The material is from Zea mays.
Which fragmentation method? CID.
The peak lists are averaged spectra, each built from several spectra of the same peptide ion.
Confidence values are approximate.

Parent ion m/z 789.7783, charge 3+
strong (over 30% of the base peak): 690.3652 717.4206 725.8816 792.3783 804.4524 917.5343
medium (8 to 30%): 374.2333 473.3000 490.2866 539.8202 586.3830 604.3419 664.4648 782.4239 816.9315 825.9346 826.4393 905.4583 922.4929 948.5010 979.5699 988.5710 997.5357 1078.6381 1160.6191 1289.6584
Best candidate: KPLLIVAEDVEGDALSMLVLNK, probability 99%
Chemical formula: C106H183N25O33S | Share of listed intensity explained: 87% | Cleavages seen: 11 of 21
Annotation: 804.4524 [y_7]; 725.8816 [b_14++]; 917.5343 [y_8]; 690.3652 [b_13++]; 717.4206 [y_6]; 586.3830 [y_5]; 979.5699 [b_9]; 604.3419 [b_11++]; 374.2333 [y_3]; 473.3000 [y_4]; 782.4239 [b_15++]; 1160.6191 [y_11]; 1078.6381 [b_10]; 826.4393 [b_16++ 13C]; 988.5710 [y_9]; 664.4648 [b_6]; 490.2866 [b_9++]; 825.9346 [b_16++]; 539.8202 [b_10++]; 997.5357 [b_19++]; 1289.6584 [y_12]; 816.9315 [b_16-H2O++]